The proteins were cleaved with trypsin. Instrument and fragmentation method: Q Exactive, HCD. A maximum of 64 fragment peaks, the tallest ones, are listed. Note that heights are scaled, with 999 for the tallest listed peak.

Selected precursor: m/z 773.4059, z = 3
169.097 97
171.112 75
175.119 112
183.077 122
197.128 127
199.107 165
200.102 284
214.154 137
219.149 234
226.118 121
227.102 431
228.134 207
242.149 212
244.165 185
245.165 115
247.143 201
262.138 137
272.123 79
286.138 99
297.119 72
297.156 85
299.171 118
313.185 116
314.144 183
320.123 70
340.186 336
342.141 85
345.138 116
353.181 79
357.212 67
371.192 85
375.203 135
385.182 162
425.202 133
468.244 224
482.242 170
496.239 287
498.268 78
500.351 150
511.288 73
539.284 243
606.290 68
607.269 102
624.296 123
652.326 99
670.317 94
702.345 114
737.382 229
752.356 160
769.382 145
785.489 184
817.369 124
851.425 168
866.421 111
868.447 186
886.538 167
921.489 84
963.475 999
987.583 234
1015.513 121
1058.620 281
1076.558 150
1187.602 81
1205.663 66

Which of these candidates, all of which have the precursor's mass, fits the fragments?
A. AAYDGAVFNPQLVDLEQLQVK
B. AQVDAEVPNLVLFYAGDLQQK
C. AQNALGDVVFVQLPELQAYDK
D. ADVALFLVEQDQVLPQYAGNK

Final answer: C, AQNALGDVVFVQLPELQAYDK. Matched b and y ions by option: 1 for A, 2 for B, 17 for C and 1 for D.

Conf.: 99%
Ion assignments: y8 (963.475); int. PE (227.102); int. LPE (340.186); y4 (496.239); b2 (200.102); int. PELQA (539.284); int. VF-28 (219.149); y6 (737.382); int. QLPE (468.244); int. QL (242.149); int. VQ (228.134); int. VF (247.143); b9 (868.447); b3 (314.144); y8^2 (482.242); b9-17 (851.425); int. PE-28 (199.107); b4 (385.182); b8-17 (752.356); y9 (1076.558); b8 (769.382); y2 (262.138); int. QL-28 (214.154); int. FVQ (375.203); y3 (425.202); y5 (624.296); b2-17 (183.077); b10 (1015.513); int. NAL (299.171); int. LQA (313.185); int. PELQAY (702.345); y7 (866.421); y5-17 (607.269); int. LGD (286.138); b7 (670.317); int. ELQ (371.192); y10-17 (1187.602); int. ELQ-18 (353.181); int. GDV (272.123); b5 (498.268); int. LG (171.112); b3-17 (297.119); y5-18 (606.290)